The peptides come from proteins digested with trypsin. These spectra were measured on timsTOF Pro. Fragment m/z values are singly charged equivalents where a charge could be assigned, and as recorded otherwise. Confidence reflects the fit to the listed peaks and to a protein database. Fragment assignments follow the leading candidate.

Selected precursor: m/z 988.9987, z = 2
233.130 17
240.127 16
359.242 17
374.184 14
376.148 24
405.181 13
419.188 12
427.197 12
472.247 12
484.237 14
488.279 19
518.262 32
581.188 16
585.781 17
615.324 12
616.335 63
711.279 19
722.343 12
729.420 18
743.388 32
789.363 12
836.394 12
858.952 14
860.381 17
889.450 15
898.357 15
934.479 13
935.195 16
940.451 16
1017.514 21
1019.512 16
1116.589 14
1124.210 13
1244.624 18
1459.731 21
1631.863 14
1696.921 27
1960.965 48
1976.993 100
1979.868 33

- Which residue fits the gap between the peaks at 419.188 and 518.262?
  The distance between the peaks is 99.074, which fits the residue mass of valine (V), 99.068.

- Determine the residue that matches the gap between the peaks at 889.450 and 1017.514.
  The separation is 128.064, consistent with glutamine (Q) at residue mass 128.059.

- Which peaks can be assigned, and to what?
  a2	233.130
y3	359.242
b4	419.188
y4	488.279
b5	518.262
y5	616.335
y6	729.420
y15^2+	858.952
y7	889.450
y8	1017.514
y9	1116.589
y10	1244.624
y12	1459.731

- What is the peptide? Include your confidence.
  M(ox)LSAVSQQVQC(cam)IQEALR
Confidence in the match: 99%

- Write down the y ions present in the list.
  y3, y4, y5, y6, y7, y8, y9, y10, y12 and y15.

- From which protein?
  Cytoplasmic dynein 1 heavy chain 1 (Dync1h1, Q9JHU4), residues 1965 to 1981.